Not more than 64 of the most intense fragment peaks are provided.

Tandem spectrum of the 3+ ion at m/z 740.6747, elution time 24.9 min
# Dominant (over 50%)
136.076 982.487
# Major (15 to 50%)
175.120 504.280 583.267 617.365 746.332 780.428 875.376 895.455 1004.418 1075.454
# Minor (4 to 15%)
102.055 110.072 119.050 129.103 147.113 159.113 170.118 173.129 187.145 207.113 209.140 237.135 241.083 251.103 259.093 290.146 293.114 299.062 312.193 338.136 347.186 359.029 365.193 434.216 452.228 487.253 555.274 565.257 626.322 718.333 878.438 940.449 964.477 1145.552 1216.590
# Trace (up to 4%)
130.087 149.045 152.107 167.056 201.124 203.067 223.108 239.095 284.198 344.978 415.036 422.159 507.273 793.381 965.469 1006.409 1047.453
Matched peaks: 175.120 [y1+] | 290.146 [y2+] | 504.280 [y3+] | 617.365 [y4+] | 780.428 [y5+] | 895.455 [y6+] | 982.487 [y7+] | 1145.552 [y8+] | 1216.590 [y9+] | 237.135 [b2+] | 365.193 [b3+] | 452.228 [b4+] | 583.267 [b5+] | 746.332 [b6+] | 875.376 [b7+] | 1004.418 [b8+] | 1075.454 [b9+] | 487.253 [y3-NH3+] | 964.477 [y7-H2O+] | 965.469 [y7-NH3+] | 347.186 [b3-H2O+] | 434.216 [b4-H2O+] | 565.257 [b5-H2O+] | 209.140 [a2+] | 555.274 [a5+] | 718.333 [a6+] | 203.067 [internal SD] | 223.108 [internal YS-CO] | 241.083 [internal EE-H2O] | 251.103 [internal YS] | 259.093 [internal EE] | 293.114 [internal YE] | 422.159 [internal YEE] | 102.055 [immonium E] | 110.072 [immonium H] | 136.076 [immonium Y]
First choice: HVQSMYEEAYSDYLK(hib)DR (probable)
Modifications: hydroxyisobutyrylation on K15; Molecular formula: C97H142N24O34S; Theoretical neutral mass: 2218.9841 Da; Error: +8.2 ppm; Intensity explained: 79%; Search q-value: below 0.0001; Taxon: Mus musculus; Measured neutral mass: 2219.002 Da

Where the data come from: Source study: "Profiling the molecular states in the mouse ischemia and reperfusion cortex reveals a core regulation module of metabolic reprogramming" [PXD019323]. This one is from Mus musculus. The proteins underwent trypsin digestion. Mass spectrometer: Q Exactive Plus. Fragmentation method: HCD.